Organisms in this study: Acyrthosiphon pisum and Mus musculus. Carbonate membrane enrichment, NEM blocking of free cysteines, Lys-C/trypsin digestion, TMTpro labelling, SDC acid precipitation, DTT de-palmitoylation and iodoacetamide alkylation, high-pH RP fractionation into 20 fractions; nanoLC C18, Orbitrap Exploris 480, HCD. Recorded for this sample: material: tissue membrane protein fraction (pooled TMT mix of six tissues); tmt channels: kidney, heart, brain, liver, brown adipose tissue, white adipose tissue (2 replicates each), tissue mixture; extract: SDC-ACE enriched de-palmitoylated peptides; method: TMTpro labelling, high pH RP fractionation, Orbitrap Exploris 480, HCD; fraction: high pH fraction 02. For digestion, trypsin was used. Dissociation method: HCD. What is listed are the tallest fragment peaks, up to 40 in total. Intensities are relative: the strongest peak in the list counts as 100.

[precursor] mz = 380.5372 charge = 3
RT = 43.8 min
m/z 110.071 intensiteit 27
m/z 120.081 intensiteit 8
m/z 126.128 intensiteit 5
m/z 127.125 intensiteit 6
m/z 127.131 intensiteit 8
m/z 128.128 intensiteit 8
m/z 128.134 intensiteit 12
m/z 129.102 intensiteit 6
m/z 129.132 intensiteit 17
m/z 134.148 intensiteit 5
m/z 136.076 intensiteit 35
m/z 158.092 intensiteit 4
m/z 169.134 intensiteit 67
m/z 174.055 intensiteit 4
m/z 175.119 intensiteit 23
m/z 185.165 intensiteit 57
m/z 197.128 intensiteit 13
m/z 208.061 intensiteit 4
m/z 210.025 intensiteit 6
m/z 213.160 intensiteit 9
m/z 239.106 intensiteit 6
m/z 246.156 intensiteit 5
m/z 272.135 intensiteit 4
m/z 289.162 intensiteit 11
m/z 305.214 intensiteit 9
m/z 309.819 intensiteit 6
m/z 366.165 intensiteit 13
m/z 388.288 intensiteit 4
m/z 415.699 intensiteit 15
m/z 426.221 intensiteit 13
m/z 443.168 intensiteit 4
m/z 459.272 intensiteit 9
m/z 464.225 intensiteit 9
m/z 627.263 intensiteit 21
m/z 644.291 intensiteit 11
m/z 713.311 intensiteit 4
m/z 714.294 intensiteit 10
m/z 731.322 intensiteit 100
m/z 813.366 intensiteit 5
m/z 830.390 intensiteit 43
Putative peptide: VLPVSW(+31.99)HNR, probability 0.90
Mods: dioxidation on W6
Elemental formula: C51H78N16O14
Intensity explained: 75%
Cleavages seen: 7 of 8
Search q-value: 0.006
From protein: Lactadherin (Mfge8, P21956)
Organism: Mus musculus
Observed mass: 1138.590 Da
Order not shown by the fragments: V1-L2
Interpreted peaks:
immonium H 110.071
y1-17 158.092
internal PV-28 169.134
y1 175.119
a2 185.165
internal PV 197.128
b2 213.160
y2-17 272.135
y2 289.162
y7(3+) 309.819
y5(2+) 366.165
y6(2+) 415.699
y3 426.221
internal SW(+31.99)H 443.168
y7(2+) 464.225
y4-17 627.263
y4 644.291
y5-18 713.311
y5-17 714.294
y5 731.322
y6-17 813.366
y6 830.390